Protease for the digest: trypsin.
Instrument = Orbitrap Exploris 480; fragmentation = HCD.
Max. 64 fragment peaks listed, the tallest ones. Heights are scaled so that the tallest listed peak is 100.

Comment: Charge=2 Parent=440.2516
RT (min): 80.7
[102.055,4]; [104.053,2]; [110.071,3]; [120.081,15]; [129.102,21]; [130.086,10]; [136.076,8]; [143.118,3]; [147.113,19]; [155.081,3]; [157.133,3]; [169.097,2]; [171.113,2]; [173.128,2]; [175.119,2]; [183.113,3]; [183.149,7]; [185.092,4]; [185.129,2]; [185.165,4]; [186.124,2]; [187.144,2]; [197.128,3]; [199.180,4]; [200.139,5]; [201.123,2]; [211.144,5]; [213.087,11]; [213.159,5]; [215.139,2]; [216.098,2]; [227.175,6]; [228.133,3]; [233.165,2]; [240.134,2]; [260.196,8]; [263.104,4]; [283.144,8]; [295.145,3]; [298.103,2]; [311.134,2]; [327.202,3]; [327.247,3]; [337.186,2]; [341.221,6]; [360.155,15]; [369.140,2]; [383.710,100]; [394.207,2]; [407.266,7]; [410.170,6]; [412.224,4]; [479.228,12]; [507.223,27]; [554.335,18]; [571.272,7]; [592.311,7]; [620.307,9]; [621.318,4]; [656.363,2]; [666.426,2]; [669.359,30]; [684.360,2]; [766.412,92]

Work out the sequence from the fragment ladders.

The precursor ion at m/z 440.2516 carries charge 2+, so its neutral mass is 878.489 Da.

y series (read from the C-terminus; start 19.018, water plus a proton):
y1 147.113: +128.095 = K
y2 260.196: +113.083 = L/I
y3 407.266: +147.070 = F
y4 554.335: +147.069 = F
y5 669.359: +115.024 = D
y6 766.412: +97.053 = P
What remains between the final y ion and the whole peptide (MH+)? 113.08 = L/I

b ions: N-terminus first, starting mass one proton (1.007):
b2 211.144: +210.137 = possibly L/I + P
b 620.307: +409.163 = a stretch of undetermined residues
End of the b ladder to MH+ - H2O: 241.18 = possibly K + L/I

The matched peptide reads IPDFFIK and has a calculated mass of 878.490 Da. Note that the steps do not separate L from I.

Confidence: confident, 99%
Fragment assignments: 120.081 = Imm-F, 129.102 = y1-H2O, 130.086 = y1-NH3, 147.113 = y1, 183.149 = a2, 185.092 = internal PD-CO, 211.144 = b2, 213.087 = internal PD, 260.196 = y2, 263.104 = internal DF, 295.145 = internal FF, 360.155 = internal PDF, 383.710 = y6 2+, 407.266 = y3, 410.170 = internal DFF, 507.223 = internal PDFF, 554.335 = y4, 592.311 = a5, 620.307 = b5, 669.359 = y5, 766.412 = y6